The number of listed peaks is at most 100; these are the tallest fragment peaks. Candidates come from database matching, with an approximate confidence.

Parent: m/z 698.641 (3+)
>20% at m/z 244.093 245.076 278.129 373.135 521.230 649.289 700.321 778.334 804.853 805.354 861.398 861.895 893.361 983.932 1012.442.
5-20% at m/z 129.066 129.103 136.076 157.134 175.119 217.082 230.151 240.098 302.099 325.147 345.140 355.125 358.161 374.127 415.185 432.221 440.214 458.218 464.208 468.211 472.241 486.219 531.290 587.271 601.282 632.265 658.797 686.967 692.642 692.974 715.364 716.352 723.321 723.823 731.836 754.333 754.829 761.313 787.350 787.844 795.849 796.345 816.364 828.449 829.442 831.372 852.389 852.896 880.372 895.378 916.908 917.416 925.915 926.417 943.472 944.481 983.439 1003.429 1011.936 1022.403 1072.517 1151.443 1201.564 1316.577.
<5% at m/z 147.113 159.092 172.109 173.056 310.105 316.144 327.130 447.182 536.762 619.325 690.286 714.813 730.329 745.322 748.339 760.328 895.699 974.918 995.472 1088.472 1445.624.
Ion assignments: b2 = 129.066; Imm-W = 159.092; internal GD = 173.056; y1 = 175.119; internal DE-CO = 217.082; internal TK = 230.151; b3 = 244.093; internal DE = 245.076; internal GDE = 302.099; a4 = 345.140; b4-H2O = 355.125; internal DEL = 358.161; b4 = 373.135; internal GDEL = 415.185; b5-H2O = 468.211; b5 = 486.219; y3 = 521.230; b6 = 587.271; y11++ = 690.286; precursor-H2O+++ = 692.642; precursor-NH3+++ = 692.974; b7 = 715.364; y12-H2O++ = 745.322; y12++ = 754.333; y12++ isotope = 754.829; b15-H2O++ = 778.334; b15++ = 787.350; y13-H2O++ = 795.849; y13-NH3++ = 796.345; y13++ = 804.853; y13++ isotope = 805.354; b8 = 828.449; y14-H2O++ = 852.389; y14-NH3++ = 852.896; y14++ = 861.398; y14++ isotope = 861.895; y15-H2O++ = 916.908; y15-NH3++ = 917.416; y15++ = 925.915; y15++ isotope = 926.417; y16-NH3++ = 974.918; y16++ = 983.439; y17-NH3++ = 1003.429; y17++ = 1011.936
Call: AGDELTKLGEEDEQ[+0.9840]GWC[+57.0215]R
How sure: 98%
Elemental formula: C86H132N24O35S
Calculated monoisotopic mass: 2092.9008 Da
Backbone bonds with an ion: 10 of 17
Precursor neutral mass: 2092.901 Da
Stretches of unproven order: G9-G15, W16-C17

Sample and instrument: Species of origin: Homo sapiens. The peptides come from proteins digested with trypsin. Method used for fragmentation: HCD.